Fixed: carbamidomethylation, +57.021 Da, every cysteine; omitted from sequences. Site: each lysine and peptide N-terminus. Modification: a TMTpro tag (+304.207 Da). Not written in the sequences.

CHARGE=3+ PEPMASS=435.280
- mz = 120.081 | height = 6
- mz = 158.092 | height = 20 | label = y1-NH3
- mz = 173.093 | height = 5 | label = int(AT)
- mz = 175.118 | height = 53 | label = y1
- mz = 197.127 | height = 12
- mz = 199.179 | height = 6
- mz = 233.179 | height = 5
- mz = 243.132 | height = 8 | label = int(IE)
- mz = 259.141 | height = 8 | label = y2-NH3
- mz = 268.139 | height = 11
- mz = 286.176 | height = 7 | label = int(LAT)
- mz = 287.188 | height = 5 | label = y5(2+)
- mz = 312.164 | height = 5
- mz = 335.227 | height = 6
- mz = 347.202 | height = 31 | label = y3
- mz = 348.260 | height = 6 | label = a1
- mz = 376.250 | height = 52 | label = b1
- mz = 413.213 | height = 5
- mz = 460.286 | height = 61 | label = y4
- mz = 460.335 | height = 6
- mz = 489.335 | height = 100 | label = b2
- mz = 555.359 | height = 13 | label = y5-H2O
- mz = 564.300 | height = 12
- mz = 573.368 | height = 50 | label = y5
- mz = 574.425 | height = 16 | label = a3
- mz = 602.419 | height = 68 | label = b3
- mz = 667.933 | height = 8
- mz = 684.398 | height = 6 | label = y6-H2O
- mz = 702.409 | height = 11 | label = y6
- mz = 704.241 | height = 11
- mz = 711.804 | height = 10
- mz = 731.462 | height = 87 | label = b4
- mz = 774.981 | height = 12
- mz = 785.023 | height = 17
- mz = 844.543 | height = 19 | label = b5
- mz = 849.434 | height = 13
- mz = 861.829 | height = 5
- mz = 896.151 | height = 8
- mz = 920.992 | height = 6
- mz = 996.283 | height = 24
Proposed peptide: ALIEILATR
P(correct): 99%
Chemical formula: C53[13C]7H107N13[15N]2O16 | Monoisotopic mass: 1302.8196 Da | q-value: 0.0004 | Organism: Homo sapiens | Residues the ladder does not order: A7-T8

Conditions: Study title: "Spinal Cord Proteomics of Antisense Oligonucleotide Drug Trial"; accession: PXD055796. The material is from Homo sapiens. Recorded for this sample: run type: fraction series; material: spinal cord tissue; extract: high-pH reversed-phase peptide fraction; fraction: 28. Proteolysis: trypsin. Setup: Orbitrap Astral, HCD.